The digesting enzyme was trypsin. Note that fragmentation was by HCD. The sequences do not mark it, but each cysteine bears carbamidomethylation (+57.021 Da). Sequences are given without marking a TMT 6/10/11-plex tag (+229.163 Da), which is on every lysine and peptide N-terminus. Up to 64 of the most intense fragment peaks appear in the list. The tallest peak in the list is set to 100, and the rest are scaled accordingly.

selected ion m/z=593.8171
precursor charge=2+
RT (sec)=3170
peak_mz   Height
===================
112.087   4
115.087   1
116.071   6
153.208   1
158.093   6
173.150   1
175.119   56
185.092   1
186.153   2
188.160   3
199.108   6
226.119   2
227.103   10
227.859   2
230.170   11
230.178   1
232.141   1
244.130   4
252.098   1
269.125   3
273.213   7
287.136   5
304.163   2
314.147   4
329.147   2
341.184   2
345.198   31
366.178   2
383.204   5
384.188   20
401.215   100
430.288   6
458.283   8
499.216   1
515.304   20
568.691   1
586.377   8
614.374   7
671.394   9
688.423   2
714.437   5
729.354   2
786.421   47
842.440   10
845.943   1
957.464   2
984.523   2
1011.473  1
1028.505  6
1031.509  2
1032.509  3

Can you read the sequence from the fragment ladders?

The uncharged mass of the precursor at m/z 593.8171 (2+) is 1185.620 Da.

Reading the y ions from the C-terminus, with water plus a proton (19.018) as the start:
y1 175.119: +156.101 = R
y2 304.163: +129.044 = E
y3 401.215: +97.052 = P
y ion 729.354: +328.139 = an unassigned stretch
y ion 842.440: +113.086 = L/I
Last y ion to whole peptide (MH+): 344.19 = D with the terminal +229.16

b-ion series, N-terminus onward, starting at 1.007 (a proton):
b1 345.198: +344.191 = D with the terminal +229.16
b2 458.283: +113.085 = L/I
b3 515.304: +57.021 = G
b4 614.374: +99.070 = V
b5 671.394: +57.020 = G
b6 786.421: +115.027 = D
End of the b ladder to MH+ - H2O: 382.20 = an unassigned stretch

The peptide matched here is DIGVGDPER; its mass is calculated as 1185.619 Da. The ladders do not distinguish L from I.

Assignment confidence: 99%
Fragment annotation:
ion	m/z
y(3)+	401.22
y(1)+	175.12
b(6)+	786.42
b(1)+	345.20
b(3)+	515.30
y(3)-NH3+	384.19
intact tag	230.17
PE internal	227.10
y(8)+	842.44
b(5)+	671.39
a(4)+	586.38
b(2)+	458.28
b(4)+	614.37
a(2)+	430.29
y(1)-NH3+	158.09
PE-CO internal	199.11
y(5)++	287.14
y(3)-H2O+	383.20
imm. R-NH3	112.09
y(7)+	729.35
GVGD internal	329.15
y(2)+	304.16
y(4)-NH3+	499.22